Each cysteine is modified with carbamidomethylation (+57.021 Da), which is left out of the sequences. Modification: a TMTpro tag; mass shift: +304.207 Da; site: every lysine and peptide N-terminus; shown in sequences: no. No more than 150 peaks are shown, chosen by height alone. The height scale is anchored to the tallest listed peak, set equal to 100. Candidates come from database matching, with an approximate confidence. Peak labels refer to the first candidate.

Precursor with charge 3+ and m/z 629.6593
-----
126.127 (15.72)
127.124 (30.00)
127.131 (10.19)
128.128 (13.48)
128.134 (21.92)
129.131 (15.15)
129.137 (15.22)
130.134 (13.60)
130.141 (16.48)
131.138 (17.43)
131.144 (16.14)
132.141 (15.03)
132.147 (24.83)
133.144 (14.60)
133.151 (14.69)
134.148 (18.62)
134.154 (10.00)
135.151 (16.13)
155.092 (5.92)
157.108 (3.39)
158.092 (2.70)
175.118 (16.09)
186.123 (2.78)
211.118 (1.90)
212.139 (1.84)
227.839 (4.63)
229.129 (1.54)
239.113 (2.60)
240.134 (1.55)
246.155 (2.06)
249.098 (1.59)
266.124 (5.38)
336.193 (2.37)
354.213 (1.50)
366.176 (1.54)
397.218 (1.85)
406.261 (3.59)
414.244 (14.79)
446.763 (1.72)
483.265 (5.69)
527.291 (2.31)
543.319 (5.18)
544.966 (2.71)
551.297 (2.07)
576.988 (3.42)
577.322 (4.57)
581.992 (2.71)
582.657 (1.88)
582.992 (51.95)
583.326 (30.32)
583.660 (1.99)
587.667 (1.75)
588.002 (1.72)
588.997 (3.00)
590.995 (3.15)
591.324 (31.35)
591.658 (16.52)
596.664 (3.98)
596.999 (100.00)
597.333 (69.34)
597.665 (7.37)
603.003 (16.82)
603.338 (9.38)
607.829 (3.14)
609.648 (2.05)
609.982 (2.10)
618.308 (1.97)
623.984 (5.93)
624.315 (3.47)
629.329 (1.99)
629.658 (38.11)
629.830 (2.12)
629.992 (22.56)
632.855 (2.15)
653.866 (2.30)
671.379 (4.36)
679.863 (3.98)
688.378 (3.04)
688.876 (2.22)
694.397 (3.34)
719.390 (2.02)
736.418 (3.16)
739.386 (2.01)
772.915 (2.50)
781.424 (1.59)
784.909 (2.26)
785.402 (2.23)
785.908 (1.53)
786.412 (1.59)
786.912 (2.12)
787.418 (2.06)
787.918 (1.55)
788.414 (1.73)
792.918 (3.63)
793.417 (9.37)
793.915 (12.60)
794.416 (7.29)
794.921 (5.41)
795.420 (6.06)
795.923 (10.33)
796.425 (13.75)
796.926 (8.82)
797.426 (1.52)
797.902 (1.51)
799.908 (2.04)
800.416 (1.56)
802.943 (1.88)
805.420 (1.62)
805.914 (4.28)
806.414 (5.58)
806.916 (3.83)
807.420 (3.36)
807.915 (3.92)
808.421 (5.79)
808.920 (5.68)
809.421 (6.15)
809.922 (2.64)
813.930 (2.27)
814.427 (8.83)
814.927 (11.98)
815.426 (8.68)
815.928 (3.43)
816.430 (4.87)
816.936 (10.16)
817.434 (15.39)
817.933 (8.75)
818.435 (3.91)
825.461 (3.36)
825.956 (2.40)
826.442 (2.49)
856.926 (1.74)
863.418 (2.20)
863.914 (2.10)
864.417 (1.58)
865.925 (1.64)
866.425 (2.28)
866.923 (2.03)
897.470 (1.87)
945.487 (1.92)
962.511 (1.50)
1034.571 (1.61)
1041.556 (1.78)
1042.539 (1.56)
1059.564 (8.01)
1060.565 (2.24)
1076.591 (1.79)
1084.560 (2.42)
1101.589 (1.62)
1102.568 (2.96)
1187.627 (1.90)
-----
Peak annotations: 175.118 y1 +R, 246.155 y2 +A, 414.244 y4 +PA, 406.261 b1 +T, 543.319 b2 +H, 671.379 b3 +Q, 336.193 b3++, 897.470 b5 +PE, 527.291 b6++ +R, 653.866 b8++ +PR, 856.926 b12++, 157.108 y1-H2O, 158.092 y1-NH3, 229.129 y2-NH3, 397.218 y4-NH3, 483.265 y5-H3PO4, 736.418 y7-H3PO4, 446.763 y8-H3PO4++, 688.378 b9-H3PO4++, 596.999 precursor-H3PO4+++, 623.984 precursor-NH3+++, 629.658 precursor+++, 240.134 internal PAA, 126.127 tag reporter, 127.124 tag reporter, 127.131 tag reporter, 128.128 tag reporter, 128.134 tag reporter, 129.131 tag reporter, 129.137 tag reporter, 130.134 tag reporter, 130.141 tag reporter, 131.138 tag reporter, 131.144 tag reporter, 132.141 tag reporter, 132.147 tag reporter, 133.144 tag reporter, 133.151 tag reporter, 134.148 tag reporter, 134.154 tag reporter, 135.151 tag reporter, 597.333 precursor-H3PO4+++ iso1, 597.665 precursor-H3PO4+++ iso2, 624.315 precursor-NH3+++ iso1, 629.992 precursor+++ iso1, 688.876 b9-H3PO4++ iso1
What it could be:
- THQPERPRS(+79.97)PAAR (confidence 99%)
Formula: C70[13C]7H129N26[15N]2O25P
Theoretical neutral mass: 1885.9597 Da
Intensity explained: 55%
Backbone bonds with an ion: 9 of 12
Protein's organism: Homo sapiens
Observed mass: 1885.956 Da

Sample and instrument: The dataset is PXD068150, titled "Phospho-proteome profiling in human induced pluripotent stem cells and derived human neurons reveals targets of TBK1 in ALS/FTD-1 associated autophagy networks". The sample analysed here came from Homo sapiens. Sample details: method: TMTpro 18-plex, Orbitrap HCD MS2. For digestion, trypsin was used. Fragmented by HCD.